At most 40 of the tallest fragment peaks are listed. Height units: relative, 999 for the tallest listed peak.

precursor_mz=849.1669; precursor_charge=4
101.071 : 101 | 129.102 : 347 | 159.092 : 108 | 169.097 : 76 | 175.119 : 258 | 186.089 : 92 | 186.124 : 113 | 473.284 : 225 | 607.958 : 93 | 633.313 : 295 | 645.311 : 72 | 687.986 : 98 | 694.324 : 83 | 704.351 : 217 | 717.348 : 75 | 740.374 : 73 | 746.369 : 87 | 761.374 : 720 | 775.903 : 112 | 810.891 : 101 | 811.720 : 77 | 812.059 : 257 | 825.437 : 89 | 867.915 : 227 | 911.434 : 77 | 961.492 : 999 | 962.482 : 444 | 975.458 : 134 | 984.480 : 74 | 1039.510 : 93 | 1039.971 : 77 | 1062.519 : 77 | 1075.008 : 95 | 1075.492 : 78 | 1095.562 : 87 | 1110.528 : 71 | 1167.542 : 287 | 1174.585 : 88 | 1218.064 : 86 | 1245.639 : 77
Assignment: GKELMWNFRELSENSQQAANVLSGAC[+57.0215]GLQR [98%]
Elemental formula: C143H229N45O47S2
Calculated mass: 3392.6354 Da
Mass error: +0.9 ppm
Cleavages seen: 15 of 29
From protein: Acyl-coenzyme A synthetase ACSM2A, mitochondrial (ACSM2A, Q08AH3)
Position in protein: 76-105
Protein's organism: Homo sapiens
Observed mass: 3392.638 Da
Residues the ladder does not order: G1-K2, E3-S12, Q17-A18, L22-S23, G27-Q29
Marked peaks:
101.071 : 101 "imm(Q)" | 129.102 : 347 "?" | 159.092 : 108 "imm(W)" | 169.097 : 76 "b2-NH3" | 175.119 : 258 "y1" | 186.089 : 92 "int. AN" | 186.124 : 113 "b2" | 473.284 : 225 "y4" | 607.958 : 93 "b15+++" | 633.313 : 295 "y5" | 645.311 : 72 "?" | 687.986 : 98 "?" | 694.324 : 83 "?" | 704.351 : 217 "y6" | 717.348 : 75 "?" | 740.374 : 73 "?" | 746.369 : 87 "b12++" | 761.374 : 720 "y7" | 775.903 : 112 "?" | 810.891 : 101 "b13++" | 811.720 : 77 "b21+++" | 812.059 : 257 "?" | 825.437 : 89 "?" | 867.915 : 227 "b14++" | 911.434 : 77 "b15++" | 961.492 : 999 "y9" | 962.482 : 444 "?" | 975.458 : 134 "b16++" | 984.480 : 74 "?" | 1039.510 : 93 "?" | 1039.971 : 77 "?" | 1062.519 : 77 "?" | 1075.008 : 95 "b18++" | 1075.492 : 78 "?" | 1095.562 : 87 "?" | 1110.528 : 71 "b19++" | 1167.542 : 287 "b20++" | 1174.585 : 88 "y11" | 1218.064 : 86 "?" | 1245.639 : 77 "y12"

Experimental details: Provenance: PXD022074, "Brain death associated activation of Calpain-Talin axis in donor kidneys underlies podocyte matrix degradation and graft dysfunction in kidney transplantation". The biological material was derived from Homo sapiens. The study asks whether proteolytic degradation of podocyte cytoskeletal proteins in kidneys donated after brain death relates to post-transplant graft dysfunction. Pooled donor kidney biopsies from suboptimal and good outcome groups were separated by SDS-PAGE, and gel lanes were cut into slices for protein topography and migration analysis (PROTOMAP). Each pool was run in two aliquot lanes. Conditions of this sample: run type: fraction series; material: kidney cortex biopsy, pooled; fraction: gel slice 12. Enzyme: trypsin. MS/MS acquired on Q Exactive HF.